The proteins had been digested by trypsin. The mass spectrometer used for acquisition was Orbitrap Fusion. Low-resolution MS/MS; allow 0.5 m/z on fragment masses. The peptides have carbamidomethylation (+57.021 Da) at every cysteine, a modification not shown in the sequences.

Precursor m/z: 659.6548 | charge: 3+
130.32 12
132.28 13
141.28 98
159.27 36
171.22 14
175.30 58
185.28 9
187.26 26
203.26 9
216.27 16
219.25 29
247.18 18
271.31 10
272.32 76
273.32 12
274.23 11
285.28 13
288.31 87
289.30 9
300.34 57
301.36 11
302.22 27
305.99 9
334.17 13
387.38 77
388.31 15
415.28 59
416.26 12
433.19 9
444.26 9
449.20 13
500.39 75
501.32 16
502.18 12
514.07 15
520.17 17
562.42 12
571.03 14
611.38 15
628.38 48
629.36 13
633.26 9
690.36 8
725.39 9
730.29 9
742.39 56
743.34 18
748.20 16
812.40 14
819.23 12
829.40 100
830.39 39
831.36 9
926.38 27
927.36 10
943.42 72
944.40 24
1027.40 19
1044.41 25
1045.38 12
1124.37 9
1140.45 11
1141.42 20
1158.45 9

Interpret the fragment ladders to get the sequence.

Precursor m/z 659.6548, charge 3+, neutral mass 1975.943 Da.

With water plus a proton (19.018) as the starting point, the y ladder from the C-terminus reads:
y1 175.30: +156.28 = R
y2 288.31: +113.01 = L/I
y3 387.38: +99.07 = V
y4 500.39: +113.01 = L/I
y5 628.38: +127.99 = K/Q
y6 742.39: +114.01 = N
y7 829.40: +87.01 = S
y8 943.42: +114.02 = N
Last y ion to whole peptide (MH+): 1033.53 = a gap (residues unknown)

Reading from the N-terminal end, the b series starts at a proton (1.007):
b2 300.34: +299.33 = tentatively L/I + W, order unknown
b3 415.28: +114.94 = D
b5 633.26: +217.98 = tentatively A + F, or A + M(+15.99), or M + S, order unknown
b6 748.20: +114.94 = D
b7 819.23: +71.03 = A

The complement of y 943.42 lies 215.31 from b 819.23: tentatively K/Q + S, or N + T, order unknown

These singly charged ions give only part of the sequence: [299.33 Da]D[217.98 Da]DA[215.31 Da]NSN(K/Q)LVLR. Mass does not tell L from I, so L stands for either.

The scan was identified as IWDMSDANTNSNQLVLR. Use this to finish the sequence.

IW accounts for the 299.33 gap (calc. 299.163).
MS accounts for the 217.98 gap (calc. 218.073).
NT accounts for the 215.31 gap (calc. 215.091).
The peptide's calculated mass is 1975.942 Da.

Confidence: 0.99
Ion assignments:
159.27 → imm. W
175.30 → y(1)+
272.32 → a(2)+
288.31 → y(2)+
300.34 → b(2)+
387.38 → y(3)+
388.31 → y(3)+ M+1
415.28 → b(3)+
416.26 → b(3)+ M+1
500.39 → y(4)+
501.32 → y(4)+ M+1
611.38 → y(5)-NH3+
628.38 → y(5)+
629.36 → y(5)+ M+1
633.26 → b(5)+
725.39 → y(6)-NH3+
730.29 → b(6)-H2O+ or b(13)-H2O++
742.39 → y(6)+
743.34 → y(6)+ M+1
748.20 → b(6)+
819.23 → b(7)+
829.40 → y(7)+
830.39 → y(7)+ M+1
943.42 → y(8)+
944.40 → y(8)+ M+1